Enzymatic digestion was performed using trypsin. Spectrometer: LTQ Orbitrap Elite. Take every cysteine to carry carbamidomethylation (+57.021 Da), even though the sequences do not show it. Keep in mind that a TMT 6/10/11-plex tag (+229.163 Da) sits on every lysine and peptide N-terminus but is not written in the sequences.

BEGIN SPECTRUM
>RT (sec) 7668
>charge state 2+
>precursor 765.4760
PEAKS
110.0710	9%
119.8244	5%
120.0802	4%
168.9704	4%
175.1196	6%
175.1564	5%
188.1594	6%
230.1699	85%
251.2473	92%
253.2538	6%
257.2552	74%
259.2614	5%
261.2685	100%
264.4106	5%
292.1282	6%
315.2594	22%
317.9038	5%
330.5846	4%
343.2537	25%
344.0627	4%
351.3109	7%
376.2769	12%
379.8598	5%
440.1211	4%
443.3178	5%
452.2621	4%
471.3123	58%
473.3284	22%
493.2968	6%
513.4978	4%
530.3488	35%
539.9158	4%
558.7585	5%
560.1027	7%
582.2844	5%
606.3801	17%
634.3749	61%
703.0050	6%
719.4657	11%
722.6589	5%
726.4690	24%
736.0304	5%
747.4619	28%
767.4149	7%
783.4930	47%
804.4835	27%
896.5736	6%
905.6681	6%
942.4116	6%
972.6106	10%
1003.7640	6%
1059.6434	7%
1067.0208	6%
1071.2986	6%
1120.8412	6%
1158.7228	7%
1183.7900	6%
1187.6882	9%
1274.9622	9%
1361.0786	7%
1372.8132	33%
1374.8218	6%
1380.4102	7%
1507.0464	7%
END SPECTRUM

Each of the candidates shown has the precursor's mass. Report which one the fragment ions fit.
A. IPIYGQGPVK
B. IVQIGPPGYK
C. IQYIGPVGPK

Answer: C, IQYIGPVGPK. The b and y ion matches total 3 for A, 3 for B and 13 for C.

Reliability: almost certain, 99%
Peak labels: 230.1699 tag ion | 634.3749 b3 | 471.3123 b2 | 783.4930 y6 | 530.3488 y3 | 747.4619 b4 | 804.4835 b5 | 343.2537 b1 | 726.4690 y5 | 473.3284 y2 | 315.2594 a1 | 606.3801 a3 | 376.2769 y1 | 719.4657 a4 | 1187.6882 y9 | 1059.6434 y8 | 896.5736 y7 | 443.3178 a2